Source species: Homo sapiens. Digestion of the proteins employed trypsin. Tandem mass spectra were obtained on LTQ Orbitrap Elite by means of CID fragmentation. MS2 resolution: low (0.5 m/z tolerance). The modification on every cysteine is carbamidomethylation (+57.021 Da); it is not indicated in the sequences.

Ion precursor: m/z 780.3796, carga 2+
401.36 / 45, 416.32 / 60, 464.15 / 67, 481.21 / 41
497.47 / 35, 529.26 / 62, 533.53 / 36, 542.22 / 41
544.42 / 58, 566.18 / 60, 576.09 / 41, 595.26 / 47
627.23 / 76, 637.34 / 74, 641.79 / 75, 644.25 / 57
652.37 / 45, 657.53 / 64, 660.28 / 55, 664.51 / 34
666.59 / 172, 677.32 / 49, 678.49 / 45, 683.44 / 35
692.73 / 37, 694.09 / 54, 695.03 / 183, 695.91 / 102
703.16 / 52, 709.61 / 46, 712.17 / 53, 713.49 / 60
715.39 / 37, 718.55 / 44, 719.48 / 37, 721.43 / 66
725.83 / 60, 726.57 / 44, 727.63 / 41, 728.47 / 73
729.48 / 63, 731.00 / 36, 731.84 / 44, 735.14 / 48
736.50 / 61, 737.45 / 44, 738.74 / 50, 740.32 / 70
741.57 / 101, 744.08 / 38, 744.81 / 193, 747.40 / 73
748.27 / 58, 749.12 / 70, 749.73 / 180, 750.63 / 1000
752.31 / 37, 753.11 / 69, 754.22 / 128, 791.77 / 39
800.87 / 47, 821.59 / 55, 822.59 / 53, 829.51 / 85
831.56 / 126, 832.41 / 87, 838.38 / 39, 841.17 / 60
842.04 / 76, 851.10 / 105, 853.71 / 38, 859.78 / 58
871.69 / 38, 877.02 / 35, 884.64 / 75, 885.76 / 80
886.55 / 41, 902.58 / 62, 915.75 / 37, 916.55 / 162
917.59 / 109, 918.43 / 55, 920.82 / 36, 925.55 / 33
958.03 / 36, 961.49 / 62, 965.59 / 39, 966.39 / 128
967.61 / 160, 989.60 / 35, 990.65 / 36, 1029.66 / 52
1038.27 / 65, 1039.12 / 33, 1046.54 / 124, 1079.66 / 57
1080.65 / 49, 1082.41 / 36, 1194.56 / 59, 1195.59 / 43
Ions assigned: [(401.36, "y3 +LLR"), (529.26, "y4 +Q"), (728.47, "y6 +AQ"), (829.51, "y7 +T"), (916.55, "y8 +S"), (1079.66, "y9 +Y"), (1194.56, "y10 +D"), (666.59, "y11^2+ +H"), (695.03, "y12^2+ +G"), (481.21, "b4"), (644.25, "b5 +Y"), (464.15, "b4-17"), (627.23, "b5-17"), (917.59, "y8 isotope"), (1080.65, "y9 isotope"), (1195.59, "y10 isotope")]
First choice: (carb)-QGHDYSTAQQLLR - fairly confident
PTMs: carbamylation on the N-terminus | Elemental formula: C65H102N22O23 | Error: -2.7 ppm | Bond coverage: 9 of 12 | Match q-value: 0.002 | Protein: Tumor protein p73 (TP73, O15350) | Residues: 550-562 | Organism: Homo sapiens | Order not fixed by the main ion series: A8-Q9, L11-R13